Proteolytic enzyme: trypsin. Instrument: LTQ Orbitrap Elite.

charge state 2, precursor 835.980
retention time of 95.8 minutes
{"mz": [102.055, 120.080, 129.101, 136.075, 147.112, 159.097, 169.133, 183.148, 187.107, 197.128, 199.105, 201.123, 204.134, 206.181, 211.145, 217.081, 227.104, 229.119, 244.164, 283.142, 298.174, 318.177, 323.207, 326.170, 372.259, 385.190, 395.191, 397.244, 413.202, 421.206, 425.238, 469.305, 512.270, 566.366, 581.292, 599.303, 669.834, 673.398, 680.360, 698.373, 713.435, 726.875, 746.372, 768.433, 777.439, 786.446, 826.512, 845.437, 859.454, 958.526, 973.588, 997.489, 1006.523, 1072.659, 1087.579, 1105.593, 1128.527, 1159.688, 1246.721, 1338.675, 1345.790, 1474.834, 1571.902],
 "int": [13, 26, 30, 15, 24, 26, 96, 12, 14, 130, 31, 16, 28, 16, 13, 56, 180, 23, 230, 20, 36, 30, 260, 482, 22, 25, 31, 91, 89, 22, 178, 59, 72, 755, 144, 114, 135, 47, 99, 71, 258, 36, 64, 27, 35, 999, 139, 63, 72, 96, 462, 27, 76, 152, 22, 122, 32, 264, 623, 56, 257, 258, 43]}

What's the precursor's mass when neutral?
In daltons, 1669.945, from (m/z − 1.00728) × 2.

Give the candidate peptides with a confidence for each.
VPEVSSVFIFPPKPK
Conf.: secure
Lower-ranked matches: none found

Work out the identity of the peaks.
| m/z | ion |
|---|---|
| 102.055 | imm(E) |
| 120.080 | imm(F) |
| 129.101 | y1-H2O |
| 147.112 | y1 |
| 169.133 | a2 |
| 187.107 | internal-VS |
| 197.128 | b2 |
| 201.123 | internal-EV-CO |
| 227.104 | internal-PE |
| 229.119 | internal-EV |
| 244.164 | y2 |
| 298.174 | a3 |
| 323.207 | internal-PPK |
| 326.170 | b3 |
| 372.259 | y3 |
| 397.244 | a4 |
| 413.202 | internal-PEVS |
| 421.206 | internal-SSVF |
| 425.238 | b4 |
| 512.270 | b5 |
| 566.366 | y5 |
| 581.292 | b6-H2O |
| 599.303 | b6 |
| 673.398 | y12++ |
| 680.360 | b7-H2O |
| 698.373 | b7 |
| 713.435 | y6 |
| 777.439 | y14-H2O++ |
| 786.446 | y14++ |
| 826.512 | y7 |
| 845.437 | b8 |
| 958.526 | b9 |
| 973.588 | y8 |
| 1072.659 | y9 |
| 1087.579 | b10-H2O |
| 1105.593 | b10 |
| 1159.688 | y10 |
| 1246.721 | y11 |
| 1345.790 | y12 |
| 1474.834 | y13 |
| 1571.902 | y14 |

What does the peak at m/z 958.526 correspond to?
Assignment for m/z 958.526: b9, i.e. the first 9 residues (VPEVSSVFI), charge 1+.

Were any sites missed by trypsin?
It has none.

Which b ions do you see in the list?
b2, b3, b4, b5, b6, b7, b8, b9 and b10.